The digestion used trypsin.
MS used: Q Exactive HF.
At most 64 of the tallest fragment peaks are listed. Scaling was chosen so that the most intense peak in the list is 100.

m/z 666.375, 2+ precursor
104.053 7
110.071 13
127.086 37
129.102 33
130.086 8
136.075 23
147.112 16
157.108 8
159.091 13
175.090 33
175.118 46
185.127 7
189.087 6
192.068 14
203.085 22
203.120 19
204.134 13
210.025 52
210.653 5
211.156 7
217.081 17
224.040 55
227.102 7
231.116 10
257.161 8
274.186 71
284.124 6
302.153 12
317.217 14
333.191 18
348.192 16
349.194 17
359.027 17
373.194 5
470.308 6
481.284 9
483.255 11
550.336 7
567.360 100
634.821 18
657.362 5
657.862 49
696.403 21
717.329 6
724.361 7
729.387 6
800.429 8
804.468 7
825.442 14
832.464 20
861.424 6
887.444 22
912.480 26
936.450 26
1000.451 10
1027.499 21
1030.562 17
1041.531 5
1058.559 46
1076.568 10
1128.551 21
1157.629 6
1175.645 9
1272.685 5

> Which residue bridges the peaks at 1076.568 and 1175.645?
Subtraction gives 99.077, which matches the residue mass of valine (V) (99.068).

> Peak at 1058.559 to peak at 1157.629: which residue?
Peak-to-peak difference 99.070; matches valine (V), residue mass 99.068.

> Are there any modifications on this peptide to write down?
Negative.

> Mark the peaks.
y1+ (175.12), y2+ (274.19), y7+ (729.39), y8+ (800.43), y10+ (1076.57), y11+ (1175.65), b8+ (832.46), b10+ (1058.56), b11+ (1157.63), y1-H2O+ (157.11), y2-NH3+ (257.16), y4-NH3+ (483.26), b10-NH3+ (1041.53), a8+ (804.47), a10+ (1030.56), p-H2O++ (657.36), p-NH3++ (657.86), int. YLA (348.19), Imm-Y (136.08)

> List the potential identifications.
RVYLASAAPEVR (confident)

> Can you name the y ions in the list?
y1, y2, y7, y8, y10 and y11.

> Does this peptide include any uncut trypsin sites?
1 in total, after R1.

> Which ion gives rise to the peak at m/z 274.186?
m/z 274.186 is y2+: the last 2 residues (VR), charge 1+.